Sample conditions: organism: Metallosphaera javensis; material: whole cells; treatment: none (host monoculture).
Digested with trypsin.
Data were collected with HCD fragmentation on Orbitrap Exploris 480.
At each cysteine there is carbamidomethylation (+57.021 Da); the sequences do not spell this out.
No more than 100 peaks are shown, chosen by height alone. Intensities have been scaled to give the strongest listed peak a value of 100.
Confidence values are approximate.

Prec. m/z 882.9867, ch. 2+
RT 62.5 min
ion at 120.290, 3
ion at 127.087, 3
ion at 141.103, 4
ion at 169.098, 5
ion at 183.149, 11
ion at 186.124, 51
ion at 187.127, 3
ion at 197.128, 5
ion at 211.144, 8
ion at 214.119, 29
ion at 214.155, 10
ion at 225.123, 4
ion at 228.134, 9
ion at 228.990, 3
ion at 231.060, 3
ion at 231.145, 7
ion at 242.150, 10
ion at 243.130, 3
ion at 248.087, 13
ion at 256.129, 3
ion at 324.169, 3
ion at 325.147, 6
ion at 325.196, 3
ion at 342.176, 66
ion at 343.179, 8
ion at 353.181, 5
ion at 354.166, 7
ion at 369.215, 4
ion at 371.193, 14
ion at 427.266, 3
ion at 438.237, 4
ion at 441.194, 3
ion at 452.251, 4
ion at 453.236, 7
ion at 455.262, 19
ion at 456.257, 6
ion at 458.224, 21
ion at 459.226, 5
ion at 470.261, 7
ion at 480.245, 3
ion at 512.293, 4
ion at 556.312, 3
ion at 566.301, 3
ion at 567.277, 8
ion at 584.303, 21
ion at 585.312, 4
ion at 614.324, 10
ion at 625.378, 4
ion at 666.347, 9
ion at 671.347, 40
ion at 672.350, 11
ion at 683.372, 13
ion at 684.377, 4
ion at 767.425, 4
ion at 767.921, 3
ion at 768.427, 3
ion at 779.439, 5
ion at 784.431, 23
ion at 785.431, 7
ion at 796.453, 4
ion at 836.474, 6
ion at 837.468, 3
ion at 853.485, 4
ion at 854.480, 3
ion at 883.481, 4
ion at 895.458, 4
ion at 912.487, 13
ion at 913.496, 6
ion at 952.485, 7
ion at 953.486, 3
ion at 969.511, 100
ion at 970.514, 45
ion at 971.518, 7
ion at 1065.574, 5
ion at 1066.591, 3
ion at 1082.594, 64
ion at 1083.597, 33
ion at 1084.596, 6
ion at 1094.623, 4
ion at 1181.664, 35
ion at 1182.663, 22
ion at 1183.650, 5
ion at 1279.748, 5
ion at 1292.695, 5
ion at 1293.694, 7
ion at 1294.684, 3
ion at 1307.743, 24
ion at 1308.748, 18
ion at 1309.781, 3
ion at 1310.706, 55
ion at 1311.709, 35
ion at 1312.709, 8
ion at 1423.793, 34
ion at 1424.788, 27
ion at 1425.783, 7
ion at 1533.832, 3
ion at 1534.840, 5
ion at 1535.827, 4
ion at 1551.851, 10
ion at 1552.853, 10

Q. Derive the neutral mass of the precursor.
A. 1763.959 Da, obtained as 2 × (m/z − 1.00728).

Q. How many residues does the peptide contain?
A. Number of residues: 16.

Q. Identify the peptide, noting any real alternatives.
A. NVQIEVLGQIGRPIND (high, 99%)

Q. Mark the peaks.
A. 248.09 -> y2 +ND | 458.22 -> y4 +PI | 614.32 -> y5 +R | 671.35 -> y6 +G | 784.43 -> y7 +I | 912.49 -> y8 +Q | 969.51 -> y9 +G | 1082.59 -> y10 +L | 1181.66 -> y11 +V | 1310.71 -> y12 +E | 1423.79 -> y13 +I | 1551.85 -> y14 +Q | 214.12 -> b2 +NV | 342.18 -> b3 +Q | 455.26 -> b4 +I | 584.30 -> b5 +E | 683.37 -> b6 +V | 796.45 -> b7 +L | 853.49 -> b8 +G | 1094.62 -> b10 +QI | 1307.74 -> b12 +GR | 231.06 -> y2-NH3 | 441.19 -> y4-NH3 | 895.46 -> y8-NH3 | 952.49 -> y9-NH3 | 1065.57 -> y10-NH3 | 1292.70 -> y12-H2O | 1533.83 -> y14-H2O | 767.43 -> y14-H2O++ | 324.17 -> b3-H2O | 325.15 -> b3-NH3 | 438.24 -> b4-NH3 | 567.28 -> b5-NH3 | 666.35 -> b6-NH3 | 186.12 -> a2 | 427.27 -> a4 | 556.31 -> a5 | 1279.75 -> a12 | 183.15 -> int. PI-CO | 211.14 -> int. PI | 214.16 -> int. QI-CO | 228.13 -> int. VQ | 242.15 -> int. QI | 353.18 -> int. QIE-H2O | 371.19 -> int. QIE | 470.26 -> int. VQIE | 187.13 -> a2 isotope | 343.18 -> b3 isotope | 459.23 -> y4 isotope | 672.35 -> y6 isotope | 684.38 -> b6 isotope | 767.92 -> y14-H2O++ isotope | 768.43 -> y14-H2O++ 2nd isotope | 785.43 -> y7 isotope | 913.50 -> y8 isotope | 953.49 -> y9-NH3 isotope | 970.51 -> y9 isotope | 971.52 -> y9 2nd isotope | 1083.60 -> y10 isotope | 1084.60 -> y10 2nd isotope | 1182.66 -> y11 isotope | 1293.69 -> y12-H2O isotope | 1308.75 -> b12 isotope | 1311.71 -> y12 isotope | 1312.71 -> y12 2nd isotope | 1424.79 -> y13 isotope | 1425.78 -> y13 2nd isotope | 1534.84 -> y14-H2O isotope | 1552.85 -> y14 isotope

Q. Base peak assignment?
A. m/z 969.511 represents y9, namely the last 9 residues (GQIGRPIND), charge 1+.

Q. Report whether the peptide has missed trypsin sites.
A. The peptide contains none.

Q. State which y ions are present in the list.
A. y2, y4, y5, y6, y7, y8, y9, y10, y11, y12, y13 and y14.